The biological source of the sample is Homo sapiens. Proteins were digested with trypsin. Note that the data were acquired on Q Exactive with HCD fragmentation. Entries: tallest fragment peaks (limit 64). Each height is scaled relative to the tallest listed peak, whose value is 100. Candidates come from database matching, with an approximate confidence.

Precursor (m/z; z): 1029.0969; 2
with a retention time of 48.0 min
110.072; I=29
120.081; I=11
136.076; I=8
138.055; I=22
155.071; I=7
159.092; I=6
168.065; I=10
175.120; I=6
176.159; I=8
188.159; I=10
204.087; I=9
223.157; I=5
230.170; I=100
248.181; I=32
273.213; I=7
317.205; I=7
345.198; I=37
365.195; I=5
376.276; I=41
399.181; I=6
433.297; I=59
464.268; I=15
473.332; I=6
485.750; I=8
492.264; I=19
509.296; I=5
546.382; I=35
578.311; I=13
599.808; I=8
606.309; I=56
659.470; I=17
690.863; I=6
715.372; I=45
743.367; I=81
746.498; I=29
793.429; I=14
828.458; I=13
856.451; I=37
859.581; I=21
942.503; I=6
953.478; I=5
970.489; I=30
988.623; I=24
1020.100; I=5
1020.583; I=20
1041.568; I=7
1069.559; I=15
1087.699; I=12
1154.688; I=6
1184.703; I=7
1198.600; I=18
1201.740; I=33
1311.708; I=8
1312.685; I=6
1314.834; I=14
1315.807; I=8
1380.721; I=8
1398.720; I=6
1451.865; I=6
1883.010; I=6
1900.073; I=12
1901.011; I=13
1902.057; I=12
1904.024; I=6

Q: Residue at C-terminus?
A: Residue: lysine (K).

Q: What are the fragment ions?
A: 376.276: y1+, 433.297: y2+, 546.382: y3+, 659.470: y4+, 746.498: y5+, 859.581: y6+, 988.623: y7+, 1087.699: y8+, 1201.740: y9+, 1314.834: y10+, 1451.865: y11+, 345.198: b1+, 492.264: b2+, 606.309: b3+, 743.367: b4+, 856.451: b5+, 970.489: b6+, 1069.559: b7+, 1198.600: b8+, 599.808: b8++, 1398.720: b10+, 1184.703: y9-NH3+, 953.478: b6-NH3+, 1380.721: b10-H2O+, 690.863: b10-H2O++, 317.205: a1+, 464.268: a2+, 578.311: a3+, 715.372: a4+, 828.458: a5+, 942.503: a6+, 1041.568: a7+, 1020.100: precursor-H2O++, 1020.583: precursor-NH3++, 365.195: internal NHI, 110.072: imm(H), 120.081: imm(F), 230.170: intact tag

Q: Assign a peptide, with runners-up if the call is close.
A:
1. [TMT6plex]-DFNHINVELSLLGK[TMT6plex] (very high)

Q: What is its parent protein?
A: Large ribosomal subunit protein uL6 (RPL9, P32969), residues 37 to 50.

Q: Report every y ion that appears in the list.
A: y1, y2, y3, y4, y5, y6, y7, y8, y9, y10 and y11.

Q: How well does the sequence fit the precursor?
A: We calculate m/z 1029.0934, so the error is +3.4 ppm.